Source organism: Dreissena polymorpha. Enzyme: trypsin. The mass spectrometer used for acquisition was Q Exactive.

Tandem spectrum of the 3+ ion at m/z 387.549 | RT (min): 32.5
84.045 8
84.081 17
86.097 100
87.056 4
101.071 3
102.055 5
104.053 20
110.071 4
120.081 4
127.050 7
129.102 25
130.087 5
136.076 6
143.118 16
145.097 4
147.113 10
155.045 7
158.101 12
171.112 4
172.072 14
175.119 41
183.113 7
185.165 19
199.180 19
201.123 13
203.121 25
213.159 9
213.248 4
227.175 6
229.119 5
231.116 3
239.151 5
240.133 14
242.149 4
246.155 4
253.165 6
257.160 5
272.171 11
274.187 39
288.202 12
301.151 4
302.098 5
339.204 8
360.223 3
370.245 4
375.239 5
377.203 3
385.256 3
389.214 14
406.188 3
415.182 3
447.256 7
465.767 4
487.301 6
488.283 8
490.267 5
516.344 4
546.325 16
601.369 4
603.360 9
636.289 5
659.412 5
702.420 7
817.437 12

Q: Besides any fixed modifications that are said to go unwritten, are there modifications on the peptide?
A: None to report.

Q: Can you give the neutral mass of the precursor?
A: (m/z − 1.00728) × 3 = 1159.625 Da.

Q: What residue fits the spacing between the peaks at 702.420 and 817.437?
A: Spacing 115.017 -> aspartate (D), residue mass 115.027.

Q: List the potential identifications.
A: MVLDGEIQKK
P(correct): 0.99

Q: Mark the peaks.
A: 86.097 [imm L/I], 203.121 [a2], 129.102 [y1-H2O], 104.053 [imm M], 84.081 [imm K-NH3], 817.437 [y7], 147.113 [y1], 84.045 [imm E-H2O], 702.420 [y6], 102.055 [imm E], 302.098 [DGE internal], 130.087 [y1-NH3], 516.344 [y4], 465.767 [y8^2], 370.245 [IQK internal], 415.182 [LDGE internal], 101.071 [imm Q], 385.256 [y3-H2O], 231.116 [b2]

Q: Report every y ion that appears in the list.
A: y1, y4, y6, y7 and y8.